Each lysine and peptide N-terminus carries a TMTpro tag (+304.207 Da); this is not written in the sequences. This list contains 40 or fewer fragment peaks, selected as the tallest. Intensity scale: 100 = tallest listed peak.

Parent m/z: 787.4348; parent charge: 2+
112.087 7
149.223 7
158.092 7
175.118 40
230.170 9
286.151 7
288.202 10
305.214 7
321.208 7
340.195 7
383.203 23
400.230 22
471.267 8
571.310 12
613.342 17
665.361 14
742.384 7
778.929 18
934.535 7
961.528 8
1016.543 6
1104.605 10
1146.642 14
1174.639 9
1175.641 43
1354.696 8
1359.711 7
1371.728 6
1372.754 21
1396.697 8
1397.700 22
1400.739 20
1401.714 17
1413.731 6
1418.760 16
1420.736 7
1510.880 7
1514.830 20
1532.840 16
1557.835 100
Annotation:
175.118 y1
400.230 y4
471.267 y5
613.342 y7
742.384 y8
961.528 b5
1174.639 b8
158.092 y1-NH3
286.151 y3-NH3
383.203 y4-NH3
1146.642 a8
112.087 Imm-R-NH3
305.214 whole tag
Interpretation: ERLEEAAAPGAR - fairly high
Theoretical neutral mass: 1572.8545 Da | Explained intensity: 29% | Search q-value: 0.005 | From protein: Exocyst complex component 3-like 2 (Exoc3l2, D3YUP5) | Protein positions: 284-295 | Residues whose order the peaks leave open: E1-E4, P9-A11

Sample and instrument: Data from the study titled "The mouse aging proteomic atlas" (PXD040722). Biological source: Mus musculus. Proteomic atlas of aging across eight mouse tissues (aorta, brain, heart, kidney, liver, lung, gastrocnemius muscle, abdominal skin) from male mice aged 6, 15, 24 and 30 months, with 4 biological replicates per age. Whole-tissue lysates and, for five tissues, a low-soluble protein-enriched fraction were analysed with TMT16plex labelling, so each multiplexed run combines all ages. Sample conditions: strain: C57BL/6J; genotype: wild type; mixed in run: ages 6, 15, 24 and 30 months. Digestion enzyme: trypsin. The experiment used Orbitrap Fusion Lumos as its mass spectrometer.